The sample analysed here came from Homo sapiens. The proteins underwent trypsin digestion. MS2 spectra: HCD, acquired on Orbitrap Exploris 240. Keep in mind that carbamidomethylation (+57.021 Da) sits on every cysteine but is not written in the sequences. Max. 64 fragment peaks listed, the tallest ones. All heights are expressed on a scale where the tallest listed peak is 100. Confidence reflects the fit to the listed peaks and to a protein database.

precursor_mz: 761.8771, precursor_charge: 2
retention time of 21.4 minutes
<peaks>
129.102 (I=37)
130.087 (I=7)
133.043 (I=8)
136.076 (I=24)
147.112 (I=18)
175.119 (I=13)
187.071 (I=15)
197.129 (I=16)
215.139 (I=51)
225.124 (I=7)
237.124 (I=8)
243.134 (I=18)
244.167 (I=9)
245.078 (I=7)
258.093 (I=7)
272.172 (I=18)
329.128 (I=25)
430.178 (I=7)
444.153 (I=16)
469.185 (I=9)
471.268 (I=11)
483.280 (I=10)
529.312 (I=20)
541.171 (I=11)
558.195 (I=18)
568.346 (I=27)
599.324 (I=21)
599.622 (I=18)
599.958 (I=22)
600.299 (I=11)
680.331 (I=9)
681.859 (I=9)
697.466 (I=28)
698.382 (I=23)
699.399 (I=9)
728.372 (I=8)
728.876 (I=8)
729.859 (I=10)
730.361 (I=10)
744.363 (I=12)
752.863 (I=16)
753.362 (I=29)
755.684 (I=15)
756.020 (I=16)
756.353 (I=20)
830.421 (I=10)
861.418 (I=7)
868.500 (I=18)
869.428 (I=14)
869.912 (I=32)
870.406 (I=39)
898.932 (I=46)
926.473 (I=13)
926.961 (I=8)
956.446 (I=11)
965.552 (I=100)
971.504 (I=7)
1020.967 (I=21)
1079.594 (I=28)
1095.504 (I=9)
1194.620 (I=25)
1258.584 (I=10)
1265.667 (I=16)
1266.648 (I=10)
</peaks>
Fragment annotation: y1 (175.12), y2 (272.17), y4 (471.27), y5 (599.32), y8 (868.50), y9 (965.55), y9(2+) (483.28), y10 (1079.59), y11 (1194.62), y12 (1265.67), y13(2+) (681.86), b2 (258.09), b3 (329.13), b4 (444.15), b5 (558.20), b5-NH3 (541.17), a1 (133.04), precursor-H2O(2+) (752.86), precursor-NH3(2+) (753.36)
Putative IDs:
- CPADNPGLVQAQPR - near certain, 99%
Modified residues: only the fixed ones
Calculated monoisotopic mass: 1521.7358 Da
Share of listed intensity explained: 35%
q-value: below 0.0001
From protein: Tensin-3 (TNS3, Q68CZ2)
Stretches of unproven order: G7-V9, A11-Q12